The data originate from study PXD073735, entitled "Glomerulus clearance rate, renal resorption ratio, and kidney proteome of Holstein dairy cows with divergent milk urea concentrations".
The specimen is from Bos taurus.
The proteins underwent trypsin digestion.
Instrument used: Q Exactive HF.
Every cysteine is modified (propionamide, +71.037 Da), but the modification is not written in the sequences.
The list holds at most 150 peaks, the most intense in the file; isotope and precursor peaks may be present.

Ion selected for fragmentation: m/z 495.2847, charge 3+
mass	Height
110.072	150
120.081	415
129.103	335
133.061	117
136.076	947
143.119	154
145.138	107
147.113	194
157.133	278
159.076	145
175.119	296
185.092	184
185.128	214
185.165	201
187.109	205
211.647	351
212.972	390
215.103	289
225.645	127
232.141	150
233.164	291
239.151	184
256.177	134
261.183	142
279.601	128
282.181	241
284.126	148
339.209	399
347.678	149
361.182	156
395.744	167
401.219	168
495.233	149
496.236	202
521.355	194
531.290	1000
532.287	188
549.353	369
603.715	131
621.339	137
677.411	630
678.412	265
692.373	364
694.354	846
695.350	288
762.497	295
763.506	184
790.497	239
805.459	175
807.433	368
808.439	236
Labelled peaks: y1 +R = 175.119; y2 +G = 232.141; y3 +E = 361.182; y5 +GI = 531.290; y6 +Y = 694.354; y6 2+ = 347.678; y7 +I = 807.433; b2 +VR = 256.177; b4 2+ +PP = 225.645; b5 +V = 549.353; b6 +Q = 677.411; b6 2+ = 339.209; b7 +I = 790.497; b2-NH3 = 239.151; b2-NH3 2+ = 120.081; a5 = 521.355; a7 = 762.497; imm. Y = 136.076; b6 iso1 = 678.412; a7 iso1 = 763.506; y7 iso1 = 808.439
Top hit: VRPPVQIYGIEGR - confident
Chemical formula: C67H110N20O18
Precursor error: +1.1 ppm
Intensity explained: 55%
Bond coverage: 9 of 12
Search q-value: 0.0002
Observed mass: 1482.832 Da
Termini: one end was not made by the enzyme
Stretches of unproven order: V1-R2, G9-I10